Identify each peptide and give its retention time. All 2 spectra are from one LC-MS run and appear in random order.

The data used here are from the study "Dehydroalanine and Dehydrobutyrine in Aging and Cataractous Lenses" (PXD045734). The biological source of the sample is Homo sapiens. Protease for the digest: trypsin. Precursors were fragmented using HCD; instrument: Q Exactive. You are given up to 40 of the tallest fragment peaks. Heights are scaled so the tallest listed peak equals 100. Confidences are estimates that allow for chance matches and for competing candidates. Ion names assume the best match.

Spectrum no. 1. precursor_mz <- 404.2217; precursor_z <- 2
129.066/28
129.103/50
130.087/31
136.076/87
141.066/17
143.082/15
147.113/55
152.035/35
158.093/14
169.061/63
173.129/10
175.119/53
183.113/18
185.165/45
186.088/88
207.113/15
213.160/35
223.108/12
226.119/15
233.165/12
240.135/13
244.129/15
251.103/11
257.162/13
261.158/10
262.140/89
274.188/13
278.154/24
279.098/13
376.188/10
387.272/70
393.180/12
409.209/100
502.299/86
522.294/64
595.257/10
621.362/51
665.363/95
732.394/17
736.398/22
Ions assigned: y1 (175.119) | y2 (274.188) | y3 (387.272) | y4 (502.299) | y5 (665.363) | y6 (736.398) | b2 (143.082) | y1-NH3 (158.093) | y2-NH3 (257.162) | a3 (278.154) | imm(Y) (136.076)
Suggested sequence: AAYN[+0.9840]LVR, probability 99%
tR = 27.4 min

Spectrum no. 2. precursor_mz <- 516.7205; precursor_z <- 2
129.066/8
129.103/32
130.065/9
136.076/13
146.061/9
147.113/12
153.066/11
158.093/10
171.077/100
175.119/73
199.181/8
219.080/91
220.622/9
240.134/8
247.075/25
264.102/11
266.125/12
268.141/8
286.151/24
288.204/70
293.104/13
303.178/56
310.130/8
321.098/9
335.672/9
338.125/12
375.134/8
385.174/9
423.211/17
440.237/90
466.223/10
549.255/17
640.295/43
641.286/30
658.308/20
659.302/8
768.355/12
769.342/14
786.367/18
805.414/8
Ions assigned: y1 (175.119) | y2 (303.178) | y3 (440.237) | y4 (658.308) | y5 (786.367) | b2 (247.075) | b3 (375.134) | y1-NH3 (158.093) | y2-NH3 (286.151) | y3-NH3 (423.211) | y4-H2O (640.295) | y4-NH3 (641.286) | y5-NH3 (769.342) | y5-NH3++ (385.174) | a2 (219.080) | int. HQ (266.125)
Suggested sequence: DMQW[+31.9898]HQR, probability 90%
tR = 21.3 min